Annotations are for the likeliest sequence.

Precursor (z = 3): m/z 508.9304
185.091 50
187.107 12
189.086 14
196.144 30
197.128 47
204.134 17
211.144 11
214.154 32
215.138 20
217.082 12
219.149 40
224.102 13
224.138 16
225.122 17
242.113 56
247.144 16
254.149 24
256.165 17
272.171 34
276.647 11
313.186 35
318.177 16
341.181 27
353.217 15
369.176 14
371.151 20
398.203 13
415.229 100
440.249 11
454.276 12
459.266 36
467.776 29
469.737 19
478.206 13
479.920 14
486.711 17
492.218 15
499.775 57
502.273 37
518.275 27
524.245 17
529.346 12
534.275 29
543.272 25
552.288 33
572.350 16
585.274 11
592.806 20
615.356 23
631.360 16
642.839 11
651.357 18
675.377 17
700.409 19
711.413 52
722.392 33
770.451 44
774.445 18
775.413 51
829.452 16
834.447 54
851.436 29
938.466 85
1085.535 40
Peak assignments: 204.134 = y2 | 318.177 = y3 | 415.229 = y4 | 552.288 = y5 | 276.647 = y5^2 | 651.357 = y6 | 722.392 = y7 | 851.436 = y8 | 938.466 = y9 | 469.737 = y9^2 | 1085.535 = y10 | 543.272 = y10^2 | 592.806 = y11^2 | 479.920 = y14^3 | 185.091 = b2 | 242.113 = b3 | 341.181 = b4 | 440.249 = b5 | 187.107 = y2-NH3 | 398.203 = y4-NH3 | 224.102 = b3-H2O | 313.186 = a4 | 254.149 = internal PGV | 256.165 = internal GVV | 353.217 = internal PGVV
Match: SPGVVFSEAVHPNGK
Certainty: almost certain, 99%
Modified residues: none
Mass error: -2.5 ppm
Share of listed intensity explained: 43%
Bond coverage: 13 of 14
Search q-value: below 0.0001
Protein match: DNA-directed RNA polymerase subunit beta (rpoB, Q8KG15)
Taxon: Chlorobaculum tepidum
Neutral mass: 1523.769 Da
Order not fixed by the main ion series: G14-K15

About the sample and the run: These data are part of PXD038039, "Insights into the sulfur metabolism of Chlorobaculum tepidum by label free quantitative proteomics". The sample material stems from Chlorobaculum tepidum TLS. Experimental condition: material: whole cell lysate; time: 20 hours post incubation. The proteins were cleaved with trypsin. The fragments were produced by HCD.